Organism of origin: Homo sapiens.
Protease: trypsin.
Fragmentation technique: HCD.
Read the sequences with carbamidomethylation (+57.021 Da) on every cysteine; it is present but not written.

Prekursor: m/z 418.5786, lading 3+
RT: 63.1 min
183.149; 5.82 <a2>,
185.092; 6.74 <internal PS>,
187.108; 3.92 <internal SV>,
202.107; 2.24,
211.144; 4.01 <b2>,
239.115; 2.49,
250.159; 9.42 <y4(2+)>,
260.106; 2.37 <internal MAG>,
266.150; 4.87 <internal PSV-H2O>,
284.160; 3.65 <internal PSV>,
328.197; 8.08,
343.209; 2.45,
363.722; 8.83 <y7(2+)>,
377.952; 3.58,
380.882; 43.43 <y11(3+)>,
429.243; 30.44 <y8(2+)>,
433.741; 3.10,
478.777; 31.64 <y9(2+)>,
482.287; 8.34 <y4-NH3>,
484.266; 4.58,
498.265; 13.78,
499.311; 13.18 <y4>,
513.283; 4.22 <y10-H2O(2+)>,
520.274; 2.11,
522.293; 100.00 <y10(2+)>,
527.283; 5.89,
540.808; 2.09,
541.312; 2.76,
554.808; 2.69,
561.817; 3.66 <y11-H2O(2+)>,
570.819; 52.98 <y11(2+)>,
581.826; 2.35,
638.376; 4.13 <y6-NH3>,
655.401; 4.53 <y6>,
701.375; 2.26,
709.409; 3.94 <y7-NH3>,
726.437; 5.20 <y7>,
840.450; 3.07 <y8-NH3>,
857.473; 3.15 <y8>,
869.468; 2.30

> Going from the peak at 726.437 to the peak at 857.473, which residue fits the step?
The difference is 131.036, which corresponds to methionine (M), residue mass 131.040.

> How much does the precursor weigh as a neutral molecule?
It is 1252.714 Da, since (m/z − 1.00728) × 3 gives that value.

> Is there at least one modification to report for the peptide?
No, nothing to report.

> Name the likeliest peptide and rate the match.
LPSVMAGVPARR
Confidence: confident, 99%